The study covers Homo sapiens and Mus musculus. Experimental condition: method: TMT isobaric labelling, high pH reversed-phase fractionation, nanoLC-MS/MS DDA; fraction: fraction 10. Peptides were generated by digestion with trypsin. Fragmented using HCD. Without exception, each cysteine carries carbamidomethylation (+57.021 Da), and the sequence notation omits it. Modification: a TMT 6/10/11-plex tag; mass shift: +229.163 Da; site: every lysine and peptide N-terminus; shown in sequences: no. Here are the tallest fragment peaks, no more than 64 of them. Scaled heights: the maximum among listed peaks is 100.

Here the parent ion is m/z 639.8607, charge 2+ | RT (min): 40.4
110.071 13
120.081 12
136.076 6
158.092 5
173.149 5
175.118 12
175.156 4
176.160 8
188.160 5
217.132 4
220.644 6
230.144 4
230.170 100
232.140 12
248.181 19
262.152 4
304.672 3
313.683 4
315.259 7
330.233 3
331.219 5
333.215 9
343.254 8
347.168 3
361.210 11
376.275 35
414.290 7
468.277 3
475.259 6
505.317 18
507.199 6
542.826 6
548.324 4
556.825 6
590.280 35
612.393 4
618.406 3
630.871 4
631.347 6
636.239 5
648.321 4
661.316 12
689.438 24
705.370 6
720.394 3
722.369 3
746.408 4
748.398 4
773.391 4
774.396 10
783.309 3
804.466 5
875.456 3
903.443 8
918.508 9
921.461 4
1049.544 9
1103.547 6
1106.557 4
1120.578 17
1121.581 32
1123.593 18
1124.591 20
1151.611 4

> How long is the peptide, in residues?
A total of 7 residues.

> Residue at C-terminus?
K (lysine).

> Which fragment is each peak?
376.275 y1 | 505.317 y2 | 618.406 y3 | 689.438 y4 | 804.466 y5 | 918.508 y6 | 361.210 b1 | 590.280 b3 | 661.316 b4 | 774.396 b5 | 903.443 b6 | 333.215 a1 | 746.408 a5 | 631.347 parent-NH3++ | 230.170 cleaved tag

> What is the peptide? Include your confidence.
* MNDAIEK, 99%

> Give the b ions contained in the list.
b1, b3, b4, b5 and b6.

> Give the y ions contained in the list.
y1, y2, y3, y4, y5 and y6.